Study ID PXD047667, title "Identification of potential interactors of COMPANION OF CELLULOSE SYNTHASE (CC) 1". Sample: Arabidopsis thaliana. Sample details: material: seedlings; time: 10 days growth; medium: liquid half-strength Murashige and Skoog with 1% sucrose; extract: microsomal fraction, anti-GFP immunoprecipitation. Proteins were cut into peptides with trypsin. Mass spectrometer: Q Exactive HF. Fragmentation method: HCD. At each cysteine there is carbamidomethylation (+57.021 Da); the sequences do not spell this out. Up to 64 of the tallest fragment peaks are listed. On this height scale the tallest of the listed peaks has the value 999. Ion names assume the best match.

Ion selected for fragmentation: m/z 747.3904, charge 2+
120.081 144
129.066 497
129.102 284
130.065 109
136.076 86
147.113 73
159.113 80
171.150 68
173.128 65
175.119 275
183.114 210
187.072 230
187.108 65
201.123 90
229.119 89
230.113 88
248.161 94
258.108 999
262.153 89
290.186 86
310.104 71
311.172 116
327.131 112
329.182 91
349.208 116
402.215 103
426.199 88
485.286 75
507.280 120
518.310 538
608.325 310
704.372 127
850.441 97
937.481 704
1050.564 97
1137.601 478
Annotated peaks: 129.066: b2 | 129.102: y1-H2O | 147.113: y1 | 159.113: internal-VS-CO | 173.128: internal-SI-CO | 183.114: internal-SI-H2O | 187.072: internal-GE | 187.108: internal-VS | 201.123: internal-SI | 229.119: internal-EV | 230.113: a3 | 248.161: y2 | 258.108: b3 | 349.208: y3 | 426.199: b5-H2O | 507.280: y5 | 608.325: y6 | 850.441: y8 | 937.481: y9 | 1050.564: y10 | 1137.601: y11
Putative peptide: AGEVSISEITGTTTK (0.99)
Modifications: none
Chemical formula: C62H108N16O26
Matched intensity: 70%